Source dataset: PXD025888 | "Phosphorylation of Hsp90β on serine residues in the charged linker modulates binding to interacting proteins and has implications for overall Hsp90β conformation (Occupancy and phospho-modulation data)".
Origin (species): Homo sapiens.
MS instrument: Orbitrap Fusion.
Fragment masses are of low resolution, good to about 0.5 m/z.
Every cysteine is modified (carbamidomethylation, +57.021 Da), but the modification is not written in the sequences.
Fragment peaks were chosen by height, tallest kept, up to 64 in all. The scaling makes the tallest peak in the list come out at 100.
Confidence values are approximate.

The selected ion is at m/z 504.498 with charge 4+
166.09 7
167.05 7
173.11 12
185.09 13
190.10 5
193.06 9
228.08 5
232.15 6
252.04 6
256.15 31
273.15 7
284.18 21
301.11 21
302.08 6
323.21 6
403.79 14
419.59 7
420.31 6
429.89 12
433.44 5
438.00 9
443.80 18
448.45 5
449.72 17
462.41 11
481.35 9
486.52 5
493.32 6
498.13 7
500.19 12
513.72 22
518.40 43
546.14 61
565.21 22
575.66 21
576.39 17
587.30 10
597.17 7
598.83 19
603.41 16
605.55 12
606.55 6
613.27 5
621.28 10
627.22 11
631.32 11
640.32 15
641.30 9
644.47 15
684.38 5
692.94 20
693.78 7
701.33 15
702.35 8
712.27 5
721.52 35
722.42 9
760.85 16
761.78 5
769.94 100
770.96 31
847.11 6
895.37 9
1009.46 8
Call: K(+8)ADGPPGPHDGGDR(+10)PSAEAR(+10), high
Molecular formula: C63[13C]18H127N19[15N]10O30
Calculated monoisotopic mass: 2013.9611 Da
Matched intensity: 56%
Cleavages seen: 14 of 19
Source protein: TBC1 domain family member 10B (TBC1D10B, Q4KMP7)
Position in protein: 784-803
Protein's organism: Homo sapiens
Precursor neutral mass: 2013.963 Da
Residues the ladder does not order: A2-D3, G11-D13, P15-A17
What each peak is:
166.09 7 unassigned
167.05 7 unassigned
173.11 12 unassigned
185.09 13 y(1)
190.10 5 b(2)-18
193.06 9 y(3)(2+)
228.08 5 unassigned
232.15 6 unassigned
252.04 6 unassigned
256.15 31 y(2)
273.15 7 unassigned
284.18 21 unassigned
301.11 21 unassigned
302.08 6 unassigned
323.21 6 b(3)
403.79 14 unassigned
419.59 7 unassigned
420.31 6 unassigned
429.89 12 unassigned
433.44 5 b(9)(2+)
438.00 9 unassigned
443.80 18 unassigned
448.45 5 unassigned
449.72 17 unassigned
462.41 11 y(13)(3+)
481.35 9 unassigned
486.52 5 unassigned
493.32 6 unassigned
498.13 7 unassigned
500.19 12 prec-18(4+)
513.72 22 y(15)(3+)
518.40 43 y(10)(2+)
546.14 61 y(16)(3+)
565.21 22 y(17)(3+)
575.66 21 y(11)(2+)
576.39 17 unassigned
587.30 10 unassigned
597.17 7 unassigned
598.83 19 unassigned
603.41 16 y(18)(3+) or a(7)
605.55 12 b(13)(2+)
606.55 6 unassigned
613.27 5 b(7)-18
621.28 10 unassigned
627.22 11 y(19)(3+)
631.32 11 b(7)
640.32 15 y(6)
641.30 9 unassigned
644.47 15 y(12)(2+)
684.38 5 unassigned
692.94 20 y(13)(2+)
693.78 7 unassigned
701.33 15 unassigned
702.35 8 unassigned
712.27 5 y(14)-18(2+)
721.52 35 y(14)(2+)
722.42 9 unassigned
760.85 16 unassigned
761.78 5 unassigned
769.94 100 y(15)(2+)
770.96 31 unassigned
847.11 6 y(17)(2+)
895.37 9 unassigned
1009.46 8 unassigned